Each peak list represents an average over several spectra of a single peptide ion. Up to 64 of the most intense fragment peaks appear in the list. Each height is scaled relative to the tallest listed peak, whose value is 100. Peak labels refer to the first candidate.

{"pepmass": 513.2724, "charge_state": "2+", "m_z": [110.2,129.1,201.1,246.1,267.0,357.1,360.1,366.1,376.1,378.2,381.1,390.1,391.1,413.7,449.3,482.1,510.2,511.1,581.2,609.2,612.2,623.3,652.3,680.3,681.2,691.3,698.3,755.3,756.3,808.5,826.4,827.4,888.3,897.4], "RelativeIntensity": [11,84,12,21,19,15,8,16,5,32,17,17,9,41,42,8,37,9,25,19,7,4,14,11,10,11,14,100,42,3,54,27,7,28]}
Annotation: y2 = 246.1; y6 = 698.3; y7 = 755.3; y7^2+ = 378.2; y8 = 826.4; y8^2+ = 413.7; y9 = 897.4; y9^2+ = 449.3; y3-H2O = 357.1; y6-H2O = 680.3; y8-H2O = 808.5; a8 = 623.3; b2 or y1-H2O = 129.1; imm. H = 110.2; y7 M+1 = 756.3; y8 M+1 = 827.4
Candidates: {"GAAAGSVHEVK": "99%"}
Modified residues: none | Molecular formula: C43H72N14O15 | Matched intensity: 68%

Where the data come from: Origin (species): Zea mays. MS2 fragmentation method: HCD. Fragment tolerance: 0.5 m/z.